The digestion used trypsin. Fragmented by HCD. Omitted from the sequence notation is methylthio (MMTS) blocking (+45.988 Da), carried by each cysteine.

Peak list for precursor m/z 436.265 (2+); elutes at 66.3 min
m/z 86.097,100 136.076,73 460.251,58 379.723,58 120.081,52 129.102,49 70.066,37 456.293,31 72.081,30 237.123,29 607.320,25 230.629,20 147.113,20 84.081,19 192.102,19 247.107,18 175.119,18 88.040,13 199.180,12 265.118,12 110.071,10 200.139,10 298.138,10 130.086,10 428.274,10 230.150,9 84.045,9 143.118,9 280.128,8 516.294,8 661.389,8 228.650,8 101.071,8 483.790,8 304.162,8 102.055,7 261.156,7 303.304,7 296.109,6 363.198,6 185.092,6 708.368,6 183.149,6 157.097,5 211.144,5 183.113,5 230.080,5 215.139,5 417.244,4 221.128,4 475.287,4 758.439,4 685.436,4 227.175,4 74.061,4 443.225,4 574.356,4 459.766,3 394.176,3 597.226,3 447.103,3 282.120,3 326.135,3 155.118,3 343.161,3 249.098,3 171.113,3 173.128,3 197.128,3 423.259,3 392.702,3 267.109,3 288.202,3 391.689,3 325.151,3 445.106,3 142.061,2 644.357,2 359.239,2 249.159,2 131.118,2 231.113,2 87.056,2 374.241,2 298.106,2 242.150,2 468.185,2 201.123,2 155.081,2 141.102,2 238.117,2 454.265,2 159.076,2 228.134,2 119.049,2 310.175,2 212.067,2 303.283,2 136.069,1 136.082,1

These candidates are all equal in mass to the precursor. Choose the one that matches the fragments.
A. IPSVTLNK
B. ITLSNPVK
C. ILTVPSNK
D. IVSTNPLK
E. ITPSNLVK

Result: A, IPSVTLNK.

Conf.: 99%
Peaks accounted for:
ion	m/z
y1	147.113
y2	261.156
y3	374.241
y4	475.287
y5	574.356
y6	661.389
y7	758.439
y7++	379.723
b2	211.144
y1-H2O	129.102
y1-NH3	130.086
y6-NH3	644.357
a2	183.149
imm. P	70.066
imm. V	72.081
imm. T	74.061
imm. K-NH3	84.081
imm. L/I	86.097
imm. N	87.056